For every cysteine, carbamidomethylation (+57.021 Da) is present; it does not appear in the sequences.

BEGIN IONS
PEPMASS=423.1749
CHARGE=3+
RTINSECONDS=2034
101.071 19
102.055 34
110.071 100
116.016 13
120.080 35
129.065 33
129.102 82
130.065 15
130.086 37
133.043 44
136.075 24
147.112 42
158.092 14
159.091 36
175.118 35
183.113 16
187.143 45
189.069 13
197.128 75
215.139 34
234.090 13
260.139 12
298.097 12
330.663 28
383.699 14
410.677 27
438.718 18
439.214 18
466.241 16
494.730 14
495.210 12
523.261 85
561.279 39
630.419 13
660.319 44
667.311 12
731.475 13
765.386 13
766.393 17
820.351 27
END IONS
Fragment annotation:
mz,ion
175.118,y1 +R
466.241,y4 +SGF
523.261,y5 +G
660.319,y6 +H
330.663,y6(2+)
820.351,y7 +C
410.677,y7(2+)
158.092,y1-NH3
133.043,a1
234.090,a2
298.097,internal CH
110.071,imm(H)
120.080,imm(F)
159.091,imm(W)
Interpretation: CTWCHGSGFR
Conf.: very high, 99%
Formula: C53H74N18O15S2 | Theoretical neutral mass: 1266.5022 Da | Mass error: +0.5 ppm | Backbone bonds with an ion: 5 of 9 | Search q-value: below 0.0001 | Stretches of unproven order: C1-W3, S7-F9

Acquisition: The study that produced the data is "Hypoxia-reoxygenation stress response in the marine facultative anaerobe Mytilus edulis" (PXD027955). Biological source: Mytilus edulis. Recorded for this sample: material: digestive gland mitochondria; extract: phosphoprotein enrichment; treatment: normoxic control. The protease here was trypsin. The measurements were made on Q Exactive.